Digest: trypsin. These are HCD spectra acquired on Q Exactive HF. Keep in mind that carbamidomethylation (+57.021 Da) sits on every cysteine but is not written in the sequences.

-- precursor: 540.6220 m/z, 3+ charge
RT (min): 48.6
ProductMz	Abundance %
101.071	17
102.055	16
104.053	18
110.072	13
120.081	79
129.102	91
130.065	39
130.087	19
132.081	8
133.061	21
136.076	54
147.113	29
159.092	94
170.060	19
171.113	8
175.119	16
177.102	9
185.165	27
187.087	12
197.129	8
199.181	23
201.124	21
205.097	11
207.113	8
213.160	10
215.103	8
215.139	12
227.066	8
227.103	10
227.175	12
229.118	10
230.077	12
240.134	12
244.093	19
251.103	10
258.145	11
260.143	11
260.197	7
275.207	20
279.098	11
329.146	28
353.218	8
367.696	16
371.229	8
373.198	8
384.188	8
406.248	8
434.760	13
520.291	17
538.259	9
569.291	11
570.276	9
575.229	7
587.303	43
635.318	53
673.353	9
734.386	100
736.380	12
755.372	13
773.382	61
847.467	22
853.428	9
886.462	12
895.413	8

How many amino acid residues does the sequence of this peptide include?
Peptide length = 13 residues.

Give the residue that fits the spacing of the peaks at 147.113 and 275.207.
The two peaks differ by 128.094; this matches lysine (K), residue mass 128.095.

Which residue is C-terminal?
Lysine, written K.

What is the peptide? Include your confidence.
KELTDWIVDNMKK
Match probability: 0.99
Could also be: none

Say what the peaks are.
102.055 immonium E
104.053 immonium M
129.102 y1-H2O
130.087 y1-NH3
147.113 y1
159.092 immonium W
185.165 int IV-CO
197.129 int LT-H2O
213.160 int IV
215.103 int VD
215.139 int LT
230.077 int DN
240.134 b2-H2O
258.145 b2
260.143 int MK
275.207 y2
329.146 int VDN
353.218 b3-H2O
367.696 y6^2
371.229 b3
406.248 y3
520.291 y4
569.291 b5-H2O
570.276 b5-NH3
587.303 b5
635.318 y5
734.386 y6
755.372 b6-H2O
773.382 b6
847.467 y7
886.462 b7

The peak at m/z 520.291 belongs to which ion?
m/z 520.291 is y4: the last 4 residues (NMKK), charge 1+.

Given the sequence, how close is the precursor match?
Referenced to the computed m/z of 540.6202, the error is +3.3 ppm.

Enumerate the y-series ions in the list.
y1, y2, y3, y4, y5, y6 and y7.

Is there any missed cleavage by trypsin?
2: after K1 and K12.